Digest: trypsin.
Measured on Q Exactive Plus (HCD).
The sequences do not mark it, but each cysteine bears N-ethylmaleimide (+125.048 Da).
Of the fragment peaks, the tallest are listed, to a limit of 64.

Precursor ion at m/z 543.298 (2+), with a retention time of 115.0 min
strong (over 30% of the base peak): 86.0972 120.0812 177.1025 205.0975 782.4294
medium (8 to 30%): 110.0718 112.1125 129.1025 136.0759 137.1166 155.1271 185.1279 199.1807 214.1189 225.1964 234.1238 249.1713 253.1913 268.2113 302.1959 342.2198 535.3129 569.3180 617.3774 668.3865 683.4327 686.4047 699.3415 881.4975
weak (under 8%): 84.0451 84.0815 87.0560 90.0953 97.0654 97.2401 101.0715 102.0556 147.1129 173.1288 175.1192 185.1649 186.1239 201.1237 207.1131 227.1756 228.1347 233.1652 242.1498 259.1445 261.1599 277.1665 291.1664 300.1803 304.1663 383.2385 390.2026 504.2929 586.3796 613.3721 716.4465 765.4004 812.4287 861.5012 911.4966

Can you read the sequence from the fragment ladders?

The precursor, m/z 543.298 with charge state 2+, has neutral mass 1084.581 Da.

y series (read from the C-terminus; start 19.018, water plus a proton):
y1 155.1271: +136.1093 = K(+8.01)
y2 268.2113: +113.0842 = L/I
y3 383.2385: +115.0272 = D
y4 569.3180: +186.0795 = W
y5 668.3865: +99.0685 = V
y6 782.4294: +114.0429 = N
y7 881.4975: +99.0681 = V
Remainder from the last y ion to MH+: 204.09 = possibly F + G

b ions, from the N-terminus, starting at a proton (1.007):
b2 205.0975: +204.0902 = possibly F + G
b3 304.1663: +99.0688 = V

So far the sequence reads [204.0902 Da]VNVWDLK(+8), with masses in place of the unread parts. Each L may be isoleucine.

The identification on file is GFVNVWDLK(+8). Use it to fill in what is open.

The gap of 204.0902 is GF, calculated 204.090.
Its calculated mass is 1084.580 Da, and the precursor gives 1084.581.

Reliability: 99%
Annotated peaks:
86.0972 imm L/I
87.0560 imm N
120.0812 imm F
137.1166 y1-H2O
155.1271 y1
177.1025 a2
186.1239 internal-VN-CO
205.0975 b2
214.1189 internal-VN
268.2113 y2
304.1663 b3
383.2385 y3
569.3180 y4
668.3865 y5
765.4004 y6-NH3
782.4294 y6
881.4975 y7